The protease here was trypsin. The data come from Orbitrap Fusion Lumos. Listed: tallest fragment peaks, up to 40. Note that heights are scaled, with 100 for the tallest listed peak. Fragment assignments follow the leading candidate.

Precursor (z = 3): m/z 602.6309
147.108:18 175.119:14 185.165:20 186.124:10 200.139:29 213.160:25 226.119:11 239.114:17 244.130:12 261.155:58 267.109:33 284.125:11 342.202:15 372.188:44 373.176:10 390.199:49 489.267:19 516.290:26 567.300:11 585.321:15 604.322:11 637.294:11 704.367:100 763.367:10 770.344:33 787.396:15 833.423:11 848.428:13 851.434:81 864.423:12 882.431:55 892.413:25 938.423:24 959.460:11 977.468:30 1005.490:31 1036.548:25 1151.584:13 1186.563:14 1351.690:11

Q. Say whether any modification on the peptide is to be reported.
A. Yes, namely carbamidomethylation on K8.

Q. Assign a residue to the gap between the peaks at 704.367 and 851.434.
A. Gap 147.067: phenylalanine (F), residue mass 147.068.

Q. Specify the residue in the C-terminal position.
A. Arginine, symbol R.

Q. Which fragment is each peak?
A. y1 at 175.119, int(SGV-H2O) at 226.119, a2 at 239.114, int(SGV) at 244.130, b2 at 267.109, y5 at 516.290, y6-H2O at 585.321, b6-H2O at 637.294, y7 at 704.367, b7 at 770.344, y8-H2O at 833.423, y8 at 851.434, b8-NH3 at 938.423, y9 at 1036.548, y10 at 1151.584, y12 at 1351.690

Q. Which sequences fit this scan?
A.
#1 HETSSLDK(+57.02)FTSGVANR (prob. 0.90)

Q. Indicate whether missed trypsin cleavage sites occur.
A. Count: 0.

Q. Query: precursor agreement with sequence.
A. Expected m/z 602.6307; deviation +0.3 ppm.